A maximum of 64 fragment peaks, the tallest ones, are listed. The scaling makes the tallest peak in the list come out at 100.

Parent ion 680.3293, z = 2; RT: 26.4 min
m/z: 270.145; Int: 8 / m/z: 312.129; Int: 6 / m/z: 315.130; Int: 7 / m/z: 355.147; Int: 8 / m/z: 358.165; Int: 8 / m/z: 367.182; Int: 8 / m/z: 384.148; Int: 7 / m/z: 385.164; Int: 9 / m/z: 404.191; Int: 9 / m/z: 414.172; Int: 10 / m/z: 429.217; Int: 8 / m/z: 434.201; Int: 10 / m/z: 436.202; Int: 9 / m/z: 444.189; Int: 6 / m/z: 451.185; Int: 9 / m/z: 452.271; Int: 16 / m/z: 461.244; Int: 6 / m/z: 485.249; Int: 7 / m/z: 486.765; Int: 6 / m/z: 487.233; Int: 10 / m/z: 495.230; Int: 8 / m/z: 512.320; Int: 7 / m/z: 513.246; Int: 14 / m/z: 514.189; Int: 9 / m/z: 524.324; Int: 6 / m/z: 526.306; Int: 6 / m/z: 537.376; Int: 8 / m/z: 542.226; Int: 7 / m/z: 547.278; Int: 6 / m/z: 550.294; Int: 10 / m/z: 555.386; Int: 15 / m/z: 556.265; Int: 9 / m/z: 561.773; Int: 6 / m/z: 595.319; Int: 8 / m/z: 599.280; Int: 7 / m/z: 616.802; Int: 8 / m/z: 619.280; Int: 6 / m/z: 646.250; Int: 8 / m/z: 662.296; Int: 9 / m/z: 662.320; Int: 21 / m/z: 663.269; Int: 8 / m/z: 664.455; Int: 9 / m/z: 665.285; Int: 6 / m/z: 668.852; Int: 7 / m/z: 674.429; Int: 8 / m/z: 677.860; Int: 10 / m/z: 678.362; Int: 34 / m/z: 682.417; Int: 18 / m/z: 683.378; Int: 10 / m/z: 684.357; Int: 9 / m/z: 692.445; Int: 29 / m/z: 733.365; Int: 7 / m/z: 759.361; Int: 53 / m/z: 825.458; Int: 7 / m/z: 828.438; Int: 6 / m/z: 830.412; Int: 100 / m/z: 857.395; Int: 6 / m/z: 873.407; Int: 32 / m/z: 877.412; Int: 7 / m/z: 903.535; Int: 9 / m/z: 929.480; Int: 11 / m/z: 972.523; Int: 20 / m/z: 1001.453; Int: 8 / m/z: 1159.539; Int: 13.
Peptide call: SISAQNPDISGDR
Estimated probability: 99%
Monoisotopic mass: 1358.6426 Da | Error: +1.0 ppm | Share of listed intensity explained: 20% | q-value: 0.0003 | Precursor neutral mass: 1358.644 Da | Order taken from the database: S1-I2, S3-A4, S10-R13
Fragment assignments: 759.361 (y(7)) | 873.407 (y(8)) | 662.320 (y(6)) | 1159.539 (y(11)) | 434.201 (y(4)) | 270.145 (b(3)-H2O) | 1001.453 (y(9)) | 547.278 (y(5))

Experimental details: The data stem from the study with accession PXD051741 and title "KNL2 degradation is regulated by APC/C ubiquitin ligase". Sample origin: Arabidopsis thaliana. The sample: extract: IgG bead affinity purification, in-gel tryptic digest. Peptides were generated by digestion with trypsin. Spectra were acquired on maXis.